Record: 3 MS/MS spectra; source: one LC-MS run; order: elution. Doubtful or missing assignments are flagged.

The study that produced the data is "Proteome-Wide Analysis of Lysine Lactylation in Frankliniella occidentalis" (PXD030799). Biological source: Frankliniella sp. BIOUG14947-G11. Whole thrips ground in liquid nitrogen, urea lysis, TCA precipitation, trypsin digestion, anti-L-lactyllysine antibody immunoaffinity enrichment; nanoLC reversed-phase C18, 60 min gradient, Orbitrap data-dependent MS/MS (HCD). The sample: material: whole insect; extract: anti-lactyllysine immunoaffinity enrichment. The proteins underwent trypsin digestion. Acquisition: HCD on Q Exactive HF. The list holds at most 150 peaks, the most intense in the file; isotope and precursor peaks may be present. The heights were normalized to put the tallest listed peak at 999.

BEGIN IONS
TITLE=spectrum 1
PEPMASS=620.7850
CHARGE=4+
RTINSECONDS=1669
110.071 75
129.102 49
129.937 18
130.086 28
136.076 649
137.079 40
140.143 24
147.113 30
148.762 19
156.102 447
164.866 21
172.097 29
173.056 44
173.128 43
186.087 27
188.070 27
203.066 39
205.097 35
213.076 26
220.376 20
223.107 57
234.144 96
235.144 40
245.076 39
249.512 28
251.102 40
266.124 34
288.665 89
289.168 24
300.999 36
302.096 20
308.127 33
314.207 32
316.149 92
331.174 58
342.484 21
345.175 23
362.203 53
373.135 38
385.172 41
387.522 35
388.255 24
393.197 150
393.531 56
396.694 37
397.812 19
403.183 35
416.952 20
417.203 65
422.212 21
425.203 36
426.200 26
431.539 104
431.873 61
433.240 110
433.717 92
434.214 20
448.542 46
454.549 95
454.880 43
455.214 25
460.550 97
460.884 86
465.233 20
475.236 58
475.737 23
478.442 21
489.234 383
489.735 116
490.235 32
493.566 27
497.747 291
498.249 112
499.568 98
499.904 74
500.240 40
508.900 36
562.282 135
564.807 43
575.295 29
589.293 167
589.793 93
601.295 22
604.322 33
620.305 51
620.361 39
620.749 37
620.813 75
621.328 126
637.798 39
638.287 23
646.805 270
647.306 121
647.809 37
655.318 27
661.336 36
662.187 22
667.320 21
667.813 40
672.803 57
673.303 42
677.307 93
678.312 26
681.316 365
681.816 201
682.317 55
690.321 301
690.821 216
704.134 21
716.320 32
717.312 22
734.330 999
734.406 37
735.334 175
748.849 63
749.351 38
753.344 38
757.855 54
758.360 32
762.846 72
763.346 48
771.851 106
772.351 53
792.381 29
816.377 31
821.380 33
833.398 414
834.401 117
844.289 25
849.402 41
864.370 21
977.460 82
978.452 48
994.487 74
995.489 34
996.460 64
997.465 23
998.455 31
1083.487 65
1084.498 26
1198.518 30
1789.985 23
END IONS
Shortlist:
- YQGIM[Oxidation]VGMGQK[Lactyl]DSYVGDEAQSK at M+1: 0.60
- YQGIMVGM[Oxidation]GQK[Lactyl]DSYVGDEAQSK at M+1: 0.15
The peaks do not settle the modification site.
Explained peaks for the first candidate: y1-H2O (129.102) | y1-NH3 (130.086) | Imm-Y (136.076) | Imm-Y isotope (137.079) | y1 (147.113) | y2 (234.144) | internal-GDE (302.096) | y3-NH3 (345.175) | y3 (362.203) | internal-GDEA (373.135) | internal-K[Lactyl]DS-H2O (385.172) | internal-K[Lactyl]DS (403.183) | y8 2+ (417.203) | y4 (433.240) | y5 (562.282) | y6 (677.307) | y6 isotope (678.312) | b6-H2O (690.321) | y7-H2O (716.320) | y7 (734.330) | y7 isotope (735.334) | y8-NH3 (816.377) | y8 (833.398) | y8 isotope (834.401) | y9-H2O (978.452) | y9 (996.460) | y9 isotope (997.465) | y10 (1083.487) | y10 isotope (1084.498) | y11 (1198.518)

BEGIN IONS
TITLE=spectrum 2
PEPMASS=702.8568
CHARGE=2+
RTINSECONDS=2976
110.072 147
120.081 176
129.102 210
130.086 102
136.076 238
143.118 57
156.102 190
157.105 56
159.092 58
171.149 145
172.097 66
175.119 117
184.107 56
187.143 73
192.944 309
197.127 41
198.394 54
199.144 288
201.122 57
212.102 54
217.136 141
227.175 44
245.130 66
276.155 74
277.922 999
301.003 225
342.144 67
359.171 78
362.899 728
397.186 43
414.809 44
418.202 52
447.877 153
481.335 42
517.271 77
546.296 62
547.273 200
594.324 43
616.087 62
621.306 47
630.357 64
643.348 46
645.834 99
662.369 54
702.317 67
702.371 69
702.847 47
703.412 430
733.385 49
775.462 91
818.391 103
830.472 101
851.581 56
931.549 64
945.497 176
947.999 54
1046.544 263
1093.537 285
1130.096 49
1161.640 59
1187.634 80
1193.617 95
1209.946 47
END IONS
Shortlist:
- NPFTDK[Lactyl]LVNER: 0.90
Molecular formula: C61H97N17O21
Monoisotopic mass: 1403.7045 Da
Precursor mass error: -3.9 ppm
Intensity explained: 18%
Protein match: Sodium/potassium-transporting ATPase subunit alpha (LOC113207579, A0A9C6U2U6)
Protein positions: 853-863
Explained peaks: Imm-F (120.081) | y1 (175.119) | a2 (184.107) | b2 (212.102) | b3-NH3 (342.144) | b3 (359.171) | y3 (418.202) | y4 (517.271) | y5 (630.357) | y10 2+ (645.834) | y6 (830.472) | y7 (945.497) | y8 (1046.544) | y9 (1193.617)

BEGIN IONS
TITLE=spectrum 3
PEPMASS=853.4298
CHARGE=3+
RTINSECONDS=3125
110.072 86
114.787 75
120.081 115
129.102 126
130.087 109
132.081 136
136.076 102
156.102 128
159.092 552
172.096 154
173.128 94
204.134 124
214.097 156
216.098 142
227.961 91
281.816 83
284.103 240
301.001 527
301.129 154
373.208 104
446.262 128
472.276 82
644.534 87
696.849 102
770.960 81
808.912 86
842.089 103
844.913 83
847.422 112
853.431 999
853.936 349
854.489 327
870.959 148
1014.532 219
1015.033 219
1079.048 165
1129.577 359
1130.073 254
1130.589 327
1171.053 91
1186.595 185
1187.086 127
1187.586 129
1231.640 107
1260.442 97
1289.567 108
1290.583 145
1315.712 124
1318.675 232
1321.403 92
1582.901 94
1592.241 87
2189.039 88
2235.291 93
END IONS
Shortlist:
- WNTESK[Lactyl]VSHVSTGGGASLELLEGK: 0.40
Explained peaks: Imm-H (110.072) | y1-H2O (129.102) | y1-NH3 (130.087) | Imm-W (159.092) | y2 (204.134) | internal-NT (216.098) | b2-NH3 (284.103) | b2 (301.129) | y4 (446.262) | prec-H2O 3+ (847.422) | prec 3+ (853.431) | y18 2+ (870.959) | y20 2+ (1014.532) | y20 2+ isotope (1015.033) | y21 2+ (1079.048) | y22 2+ (1129.577) | y22 2+ isotope (1130.073) | y23 2+ (1186.595) | y13 (1231.640) | y14 (1318.675)